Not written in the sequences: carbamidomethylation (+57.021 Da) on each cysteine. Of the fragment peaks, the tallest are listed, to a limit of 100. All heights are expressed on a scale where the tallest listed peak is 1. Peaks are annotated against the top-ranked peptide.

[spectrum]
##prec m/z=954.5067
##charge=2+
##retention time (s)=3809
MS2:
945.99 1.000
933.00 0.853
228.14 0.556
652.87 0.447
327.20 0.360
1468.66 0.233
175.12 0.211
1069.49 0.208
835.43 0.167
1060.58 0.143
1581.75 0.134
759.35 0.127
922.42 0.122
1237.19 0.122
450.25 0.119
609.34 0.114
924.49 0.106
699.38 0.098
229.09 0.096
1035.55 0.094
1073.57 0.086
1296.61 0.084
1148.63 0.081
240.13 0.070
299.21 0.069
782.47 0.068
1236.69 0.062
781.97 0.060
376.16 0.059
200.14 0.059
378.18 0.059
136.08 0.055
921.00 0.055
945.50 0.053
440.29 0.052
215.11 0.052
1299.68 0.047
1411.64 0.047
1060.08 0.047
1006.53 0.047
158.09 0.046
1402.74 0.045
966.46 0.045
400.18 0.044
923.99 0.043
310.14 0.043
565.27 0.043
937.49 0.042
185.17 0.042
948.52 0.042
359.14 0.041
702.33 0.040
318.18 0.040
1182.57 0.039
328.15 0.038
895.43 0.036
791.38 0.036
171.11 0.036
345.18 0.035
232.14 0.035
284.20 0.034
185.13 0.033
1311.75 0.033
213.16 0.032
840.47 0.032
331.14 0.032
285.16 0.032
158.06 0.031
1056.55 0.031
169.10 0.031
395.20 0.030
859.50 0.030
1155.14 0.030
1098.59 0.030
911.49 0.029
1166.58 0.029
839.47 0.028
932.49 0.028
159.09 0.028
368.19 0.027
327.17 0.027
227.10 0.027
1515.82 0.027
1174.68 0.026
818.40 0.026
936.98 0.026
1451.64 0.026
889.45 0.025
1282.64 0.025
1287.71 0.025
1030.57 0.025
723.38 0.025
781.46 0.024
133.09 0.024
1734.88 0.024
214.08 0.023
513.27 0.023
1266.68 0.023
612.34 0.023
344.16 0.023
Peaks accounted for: {"y1 +R": 175.12, "y2 +G": 232.14, "y3 +Y": 395.20, "y5 +TI": 609.34, "y7 +PE": 835.43, "y8 +L": 948.52, "y9 +S": 1035.55, "y10 +L": 1148.63, "y11^2+ +R": 652.87, "b1 +(+43.01)-N": 158.06, "b2 +A": 229.09, "b3 +F": 376.16, "b9": 1073.57, "b11 +PE": 1299.68, "y1-17": 158.09, "y2-17": 215.11, "y3-17": 378.18, "y7-17": 818.40, "y11-17": 1287.71, "y12-17": 1402.74, "y13-17": 1515.82, "b3-17": 359.14, "b9-17": 1056.55, "b11-17": 1282.64, "precursor-18^2+": 945.50, "precursor-17^2+": 945.99, "int PET-18": 310.14, "int PET": 328.15, "imm(Y)": 136.08}
Ranking:
1. (+43.01)-NAFLDRLSLPETIYGR (very likely, 85%)
2. another sequence or form (long shot, 15%)
PTMs: carbamylation on the N-terminus; Formula: C85H134N24O26; Calculated mass: 1906.9901 Da; Error: +4.6 ppm; Protein's organism: Candidatus Nitrospira; Precursor neutral mass: 1906.999 Da

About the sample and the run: Sample species: Candidatus Nitrospira inopinata. Proteolysis: trypsin. The spectra come from Q Exactive HF, and fragmentation was by HCD.